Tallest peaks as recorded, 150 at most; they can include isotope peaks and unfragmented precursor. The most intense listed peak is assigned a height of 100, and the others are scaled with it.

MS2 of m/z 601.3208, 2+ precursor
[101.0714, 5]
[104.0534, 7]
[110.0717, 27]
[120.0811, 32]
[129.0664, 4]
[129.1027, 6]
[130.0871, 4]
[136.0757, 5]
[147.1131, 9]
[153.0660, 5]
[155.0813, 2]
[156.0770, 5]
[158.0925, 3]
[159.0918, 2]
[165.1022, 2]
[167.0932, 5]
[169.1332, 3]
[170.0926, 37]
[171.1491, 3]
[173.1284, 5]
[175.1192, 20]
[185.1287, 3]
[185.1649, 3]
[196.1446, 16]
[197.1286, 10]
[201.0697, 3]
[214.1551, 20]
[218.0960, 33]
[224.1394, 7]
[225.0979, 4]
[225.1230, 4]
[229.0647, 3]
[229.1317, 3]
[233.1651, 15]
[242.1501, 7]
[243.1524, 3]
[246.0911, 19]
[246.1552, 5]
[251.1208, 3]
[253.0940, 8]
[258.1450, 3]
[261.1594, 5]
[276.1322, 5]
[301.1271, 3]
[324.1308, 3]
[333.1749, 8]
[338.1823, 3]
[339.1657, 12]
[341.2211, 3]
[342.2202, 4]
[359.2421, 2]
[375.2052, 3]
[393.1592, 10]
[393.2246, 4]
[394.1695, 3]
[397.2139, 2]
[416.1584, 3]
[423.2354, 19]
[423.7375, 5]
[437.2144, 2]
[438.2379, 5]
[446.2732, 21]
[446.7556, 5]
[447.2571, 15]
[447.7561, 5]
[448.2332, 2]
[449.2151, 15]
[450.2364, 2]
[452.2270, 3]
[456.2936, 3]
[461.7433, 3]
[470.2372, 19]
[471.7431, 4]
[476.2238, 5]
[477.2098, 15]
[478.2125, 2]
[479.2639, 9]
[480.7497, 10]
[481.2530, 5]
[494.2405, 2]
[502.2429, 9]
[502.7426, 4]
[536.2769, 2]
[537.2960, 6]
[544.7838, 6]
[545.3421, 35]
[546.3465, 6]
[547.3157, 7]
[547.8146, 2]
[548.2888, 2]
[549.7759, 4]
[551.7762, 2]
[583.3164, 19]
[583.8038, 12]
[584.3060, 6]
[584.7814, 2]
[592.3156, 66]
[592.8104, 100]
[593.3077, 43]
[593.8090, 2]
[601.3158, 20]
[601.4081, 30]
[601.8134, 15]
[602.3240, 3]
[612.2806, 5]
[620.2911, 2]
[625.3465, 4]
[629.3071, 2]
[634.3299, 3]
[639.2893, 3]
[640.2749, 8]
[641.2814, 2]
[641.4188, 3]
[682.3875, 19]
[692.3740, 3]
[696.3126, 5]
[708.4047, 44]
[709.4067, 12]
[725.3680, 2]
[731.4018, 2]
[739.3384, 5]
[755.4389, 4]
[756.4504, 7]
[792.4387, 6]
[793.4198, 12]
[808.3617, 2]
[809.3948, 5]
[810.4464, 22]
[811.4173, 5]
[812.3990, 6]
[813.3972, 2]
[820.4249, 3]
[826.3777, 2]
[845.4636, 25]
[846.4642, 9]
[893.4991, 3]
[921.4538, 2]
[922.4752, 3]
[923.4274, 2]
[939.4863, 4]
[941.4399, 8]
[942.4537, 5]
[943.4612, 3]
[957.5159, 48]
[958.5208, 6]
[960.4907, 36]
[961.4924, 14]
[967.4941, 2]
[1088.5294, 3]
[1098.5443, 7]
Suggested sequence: QIDHYVSIAR
Certainty: almost certain
Modified residues: none
Molecular formula: C53H84N16O16
Monoisotopic mass: 1200.6251 Da
Backbone bonds with an ion: 9 of 9
From protein: Reticulon (RTN3, Q6IFY8)
Organism: Gallus gallus
Precursor neutral mass: 1200.627 Da
Cleavage: one end was not made by the enzyme
Order not fixed by the main ion series: none
Ions assigned: [(101.0714, "a1"), (110.0717, "imm. H"), (136.0757, "imm. Y"), (158.0925, "y1-NH3"), (175.1192, "y1"), (185.1287, "int. IA"), (214.1551, "a2"), (224.1394, "b2-H2O"), (225.0979, "int. DH-CO"), (225.1230, "b2-NH3"), (229.1317, "y2-NH3"), (242.1501, "b2"), (243.1524, "b2 isotope"), (246.1552, "y2"), (253.0940, "int. DH"), (301.1271, "int. HY"), (339.1657, "b3-H2O"), (359.2421, "y3"), (416.1584, "int. DHY"), (423.2354, "y7++"), (423.7375, "y7++ isotope"), (446.2732, "y4"), (470.2372, "b8-NH3++"), (471.7431, "y8-H2O++"), (476.2238, "b4-H2O"), (477.2098, "b4-NH3"), (478.2125, "b4-NH3 isotope"), (480.7497, "y8++"), (481.2530, "y8++ isotope"), (494.2405, "b4"), (537.2960, "y9++"), (545.3421, "y5"), (546.3465, "y5 isotope"), (592.3156, "precursor-H2O++"), (592.8104, "precursor-NH3++"), (593.3077, "precursor-NH3++ isotope"), (593.8090, "precursor-NH3++ 2nd isotope"), (639.2893, "b5-H2O"), (640.2749, "b5-NH3"), (641.2814, "b5-NH3 isotope"), (708.4047, "y6"), (709.4067, "y6 isotope"), (739.3384, "b6-NH3"), (826.3777, "b7-NH3"), (845.4636, "y7"), (846.4642, "y7 isotope"), (960.4907, "y8"), (961.4924, "y8 isotope")]

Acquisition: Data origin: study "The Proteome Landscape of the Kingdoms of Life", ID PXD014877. Conditions of this sample: organism: Gallus gallus; fraction: high-pH fraction 7. Digestion protease: trypsin. MS2 spectra: HCD, acquired on Q Exactive.